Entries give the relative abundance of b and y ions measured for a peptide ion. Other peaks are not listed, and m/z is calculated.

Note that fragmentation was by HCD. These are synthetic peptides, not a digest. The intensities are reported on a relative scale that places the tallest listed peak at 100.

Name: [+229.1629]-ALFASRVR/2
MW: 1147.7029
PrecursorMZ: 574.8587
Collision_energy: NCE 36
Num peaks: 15
175.1190 100 y1
274.1874 10 y2
301.2073 42 b1
414.2914 31 b2
430.2885 5 y3
438.2687 21 b6^2
487.8029 8 b7^2
517.3205 4 y4
561.3598 16 b3
588.3576 9 y5
632.3969 19 b4
719.4290 11 b5
735.4260 18 y6
848.5101 19 y7
875.5300 13 b6

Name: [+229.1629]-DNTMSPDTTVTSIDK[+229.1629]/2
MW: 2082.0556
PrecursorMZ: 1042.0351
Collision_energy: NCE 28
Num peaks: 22
345.1971 23 b1
376.2757 100 y1
459.2401 10 b2
491.3027 20 y2
560.2878 17 b3
604.3867 6 y3
691.3282 29 b4
691.4188 7 y4
778.3603 45 b5
792.4664 19 y5
891.5349 6 y6
990.4400 32 b7
1091.4877 4 b8
1093.6302 26 y8
1192.5353 3 b9
1291.6038 5 b10
1305.7100 19 y10
1392.7419 9 y11
1523.7825 2 y12
1592.7676 1 b13
1624.8301 1 y13
1738.8730 1 y14

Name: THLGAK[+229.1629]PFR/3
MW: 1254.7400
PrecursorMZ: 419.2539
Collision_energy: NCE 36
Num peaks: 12
175.1190 43 y1
239.1139 60 b2
322.1874 2 y2
352.1979 7 b3
388.7527 3 y4^2
419.2401 13 y3
424.2712 4 y5^2
452.7820 82 y6^2
509.3240 100 y7^2
577.8535 2 y8^2
776.4980 1 y4
904.5566 3 y6

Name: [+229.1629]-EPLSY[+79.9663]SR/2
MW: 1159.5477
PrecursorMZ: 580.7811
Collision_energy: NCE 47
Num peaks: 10
175.1190 66 y1
262.1510 17 y2
359.2128 100 b1
456.2656 30 b2
505.1806 8 y3
569.3496 26 b3
592.2126 20 y4
656.3817 21 b4
705.2968 9 y5
802.3495 60 y6

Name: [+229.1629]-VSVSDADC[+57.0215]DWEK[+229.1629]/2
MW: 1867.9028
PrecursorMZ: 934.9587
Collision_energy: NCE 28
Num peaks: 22
329.2386 65 b1
376.2757 60 y1
416.2707 33 b2
505.3183 20 y2
515.3391 33 b3
602.3711 13 b4
691.3976 100 y3
717.3980 75 b5
788.4351 11 b6
806.4246 9 y4
903.4621 53 b7
966.4553 45 y5
1063.4928 4 b8
1081.4822 10 y6
1152.5193 36 y7
1178.5197 44 b9
1267.5463 6 y8
1354.5782 14 y9
1364.5990 4 b10
1453.6467 4 y10
1493.6416 8 b11
1540.6787 17 y11

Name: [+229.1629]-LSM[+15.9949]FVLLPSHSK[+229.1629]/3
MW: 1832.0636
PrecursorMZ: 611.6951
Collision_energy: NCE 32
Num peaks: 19
300.6870 27 y3^2
343.2543 4 b1
344.2030 11 y4^2
376.2757 15 y1
392.7294 75 y5^2
430.2863 3 b2
449.2714 13 y6^2
463.3078 35 y2
505.8134 2 y7^2
577.3217 13 b3
600.3667 14 y3
687.3987 16 y4
724.3901 26 b4
784.4515 100 y5
823.4586 33 b5
897.5355 7 y6
936.5426 41 b6
1010.6196 5 y7
1049.6267 22 b7

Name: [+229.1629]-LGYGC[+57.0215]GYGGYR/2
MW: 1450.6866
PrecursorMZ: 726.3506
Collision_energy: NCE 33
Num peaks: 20
175.1190 66 y1
338.1823 7 y2
343.2543 87 b1
395.2037 4 y3
400.2757 39 b2
452.2252 12 y4
563.3391 30 b3
615.2885 5 y5
620.3605 15 b4
672.3100 17 y6
780.3912 21 b5
832.3406 9 y7
837.4127 44 b6
889.3621 31 y8
1000.4760 35 b7
1052.4254 20 y9
1057.4974 20 b8
1109.4469 100 y10
1114.5189 37 b9
1277.5823 25 b10

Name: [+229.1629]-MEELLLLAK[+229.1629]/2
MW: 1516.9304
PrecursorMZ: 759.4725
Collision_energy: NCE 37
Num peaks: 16
361.2107 49 b1
376.2757 88 y1
447.3128 100 y2
490.2533 52 b2
560.3969 79 y3
619.2959 85 b3
673.4810 62 y4
732.3799 83 b4
786.5651 34 y5
845.4640 88 b5
899.6491 18 y6
958.5481 65 b6
1028.6917 12 y7
1071.6321 30 b7
1142.6692 13 b8
1157.7343 15 y8

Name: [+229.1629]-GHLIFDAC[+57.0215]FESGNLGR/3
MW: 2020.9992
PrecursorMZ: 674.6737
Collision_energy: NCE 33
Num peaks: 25
175.1190 11 y1
212.6289 6 b2^2
232.1404 8 y2
269.1710 35 b3^2
325.7130 34 b4^2
399.2472 10 b5^2
424.2506 56 b2
456.7607 100 b6^2
459.2674 3 y4
492.2792 29 b7^2
516.2889 19 y5
537.3347 74 b3
572.2946 9 b8^2
603.3209 52 y6
650.4187 41 b4
732.3635 48 y7
797.4871 8 b5
879.4319 45 y8
912.5141 18 b6
983.5512 12 b7
1039.4625 21 y9
1110.4996 14 y10
1143.5818 3 b8
1225.5266 11 y11
1372.5950 9 y12

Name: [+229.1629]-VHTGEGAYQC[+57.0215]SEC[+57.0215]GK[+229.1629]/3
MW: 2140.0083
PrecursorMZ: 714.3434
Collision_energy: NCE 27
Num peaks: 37
297.1676 15 y3^2
312.6870 1 b4^2
329.2386 3 b1
361.6889 2 y4^2
376.2757 12 y1
377.2083 6 b5^2
405.2049 5 y5^2
405.7190 28 b6^2
433.2972 66 y2
441.2375 78 b7^2
466.2975 11 b2
485.2202 24 y6^2
522.7692 50 b8^2
549.2495 15 y7^2
567.3452 5 b3
586.7985 100 b9^2
593.3278 87 y3
624.3667 3 b4
630.7811 12 y8^2
666.2997 2 y9^2
666.8138 42 b10^2
694.8104 3 y10^2
710.3298 15 b11^2
722.3704 42 y4
753.4092 10 b5
774.8511 36 b12^2
787.8425 1 y12^2
809.4025 62 y5
838.3663 3 y13^2
854.8665 12 b13^2
881.4678 30 b7
969.4331 51 y6
1044.5311 27 b8
1097.4917 13 y7
1172.5897 14 b9
1260.5551 2 y8
1332.6204 2 b10

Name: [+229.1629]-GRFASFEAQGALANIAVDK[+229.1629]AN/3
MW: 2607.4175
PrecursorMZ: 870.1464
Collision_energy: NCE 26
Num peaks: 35
204.0979 2 y2
374.7188 1 b5^2
388.2292 2 y5^2
423.7478 5 y6^2
443.2928 2 b2
448.2530 2 b6^2
480.2898 3 y7^2
512.7743 16 b7^2
537.3113 2 y8^2
548.2928 8 b8^2
561.3558 30 y3
572.8298 2 y9^2
612.3221 24 b9^2
629.3718 2 y10^2
640.8329 25 b10^2
676.3514 100 b11^2
732.8935 81 b12^2
748.4304 2 b5
757.4304 2 y13^2
768.4120 75 b13^2
775.4511 43 y5
825.4335 95 b14^2
846.4882 99 y6
881.9755 73 b15^2
895.4988 2 b6
917.4941 31 b16^2
959.5723 16 y7
967.0283 11 b17^2
1024.5414 12 b7
1073.6152 25 y8
1095.5785 3 b8
1144.6523 18 y9
1223.6371 2 b9
1257.7365 6 y10
1351.6956 1 b11